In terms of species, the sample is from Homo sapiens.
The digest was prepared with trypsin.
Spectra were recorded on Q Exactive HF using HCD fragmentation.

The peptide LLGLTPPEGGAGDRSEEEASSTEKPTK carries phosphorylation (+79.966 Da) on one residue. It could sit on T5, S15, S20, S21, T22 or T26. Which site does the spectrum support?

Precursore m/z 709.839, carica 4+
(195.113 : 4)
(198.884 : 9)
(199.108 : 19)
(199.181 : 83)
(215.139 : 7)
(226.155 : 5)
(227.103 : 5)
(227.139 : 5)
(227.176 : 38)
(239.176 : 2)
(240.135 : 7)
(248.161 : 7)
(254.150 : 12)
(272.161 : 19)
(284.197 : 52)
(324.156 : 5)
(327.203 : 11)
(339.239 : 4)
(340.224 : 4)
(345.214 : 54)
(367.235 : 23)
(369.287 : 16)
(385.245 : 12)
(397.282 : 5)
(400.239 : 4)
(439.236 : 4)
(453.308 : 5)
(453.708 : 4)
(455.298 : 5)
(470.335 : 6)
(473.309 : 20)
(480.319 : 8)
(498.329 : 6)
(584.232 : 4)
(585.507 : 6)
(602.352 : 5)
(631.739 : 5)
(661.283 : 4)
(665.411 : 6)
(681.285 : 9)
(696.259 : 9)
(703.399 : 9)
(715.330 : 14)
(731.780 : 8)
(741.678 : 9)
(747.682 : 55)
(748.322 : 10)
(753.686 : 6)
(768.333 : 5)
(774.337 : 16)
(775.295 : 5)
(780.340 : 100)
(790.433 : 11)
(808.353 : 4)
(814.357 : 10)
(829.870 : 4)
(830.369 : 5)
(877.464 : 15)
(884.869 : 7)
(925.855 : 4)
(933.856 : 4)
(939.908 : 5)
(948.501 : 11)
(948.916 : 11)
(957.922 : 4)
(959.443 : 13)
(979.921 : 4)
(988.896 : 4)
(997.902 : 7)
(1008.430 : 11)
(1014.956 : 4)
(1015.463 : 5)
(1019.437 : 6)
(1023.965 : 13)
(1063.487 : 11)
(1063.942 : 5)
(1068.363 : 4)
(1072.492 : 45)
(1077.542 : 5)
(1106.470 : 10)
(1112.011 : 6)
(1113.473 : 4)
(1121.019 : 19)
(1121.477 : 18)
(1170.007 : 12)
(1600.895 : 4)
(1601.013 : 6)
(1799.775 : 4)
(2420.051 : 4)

Assigned site S15: LLGLTPPEGGAGDRS[+79.9663]EEEASSTEKPTK. Ion evidence (y8 at 877.464, y9 at 948.501 and y10 at 1077.542) fits S15, not S20. y7 at 790.433, y8 at 877.464 and y9 at 948.501: consistent with S15, not with S21. Supporting ion data: y7 at 790.433, y8 at 877.464 and y9 at 948.501. Fit: S15, not T22.

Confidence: 0.99
Peak annotations: internal-PP at 195.113, internal-TP at 199.108, a2 at 199.181, internal-LT at 215.139, internal-KP at 226.155, internal-PE at 227.103, b2 at 227.176, y2 at 248.161, internal-GLT-H2O at 254.150, internal-GLT at 272.161, b3 at 284.197, internal-PPE at 324.156, y3-H2O at 327.203, y3 at 345.214, a4 at 369.287, internal-LGLT at 385.245, b4 at 397.282, y8(2+) at 439.236, y4-H2O at 455.298, a5 at 470.335, y4 at 473.309, b5-H2O at 480.319, b5 at 498.329, y5 at 602.352, y6 at 703.399, y22(3+) at 780.340, y7 at 790.433, y14(2+) at 829.870, y14(2+) isotope at 830.369, y8 at 877.464, y9 at 948.501, y19-H3PO4(2+) at 959.443, y18(2+) at 979.921, y19(2+) at 1008.430, b20-H2O(2+) at 1014.956, b20-H2O(2+) isotope at 1015.463, b20(2+) at 1023.965, y20-H2O(2+) at 1063.942, y21-H3PO4(2+) at 1072.492, y10 at 1077.542, y22-H3PO4(2+) at 1121.019, y21(2+) at 1121.477, y22(2+) at 1170.007